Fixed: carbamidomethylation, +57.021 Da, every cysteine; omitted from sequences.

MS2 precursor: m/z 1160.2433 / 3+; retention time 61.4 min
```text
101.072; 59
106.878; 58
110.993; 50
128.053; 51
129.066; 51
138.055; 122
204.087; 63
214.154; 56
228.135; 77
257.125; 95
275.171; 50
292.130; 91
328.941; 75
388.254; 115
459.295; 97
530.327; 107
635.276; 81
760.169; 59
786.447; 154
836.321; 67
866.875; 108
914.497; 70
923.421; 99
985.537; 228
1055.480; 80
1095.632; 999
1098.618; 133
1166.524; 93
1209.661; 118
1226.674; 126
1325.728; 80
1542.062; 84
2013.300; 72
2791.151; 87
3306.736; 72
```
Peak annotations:
- 275.17: y2
- 388.25: y3
- 459.30: y4
- 530.33: y5
- 786.45: y7
- 914.50: y8
- 985.54: y9
- 1098.62: y10
- 1226.67: y11
- 1325.73: y12
- 1055.48: b8
- 1209.66: y11-NH3
- 1166.52: b9-NH3
- 866.88: b13-NH3²⁺
- 923.42: b14-NH3²⁺
- 101.07: a1
- 214.15: a2
- 228.14: int(QV)
- 257.13: int(QQ)
- 292.13: int(YQ)
What it could be:
- QLQEQHYQQYM(+15.99)QQLYQVQLAQQQAALQK 0.90
Molecular formula: C152H236N44O48S; Monoisotopic mass: 3477.7099 Da; Share of listed intensity explained: 51%; Cleavages seen: 11 of 27; From protein: Golgi resident protein GCP60 (ACBD3, Q9H3P7); Species: Homo sapiens; Neutral mass: 3477.708 Da; Residues the ladder does not order: Q1-Q8, Q9-Q16, Q27-K28

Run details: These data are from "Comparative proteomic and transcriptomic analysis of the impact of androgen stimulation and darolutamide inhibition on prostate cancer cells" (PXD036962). The sample was taken from Homo sapiens. Proteins were cut into peptides with trypsin. Acquisition: HCD on Q Exactive Plus.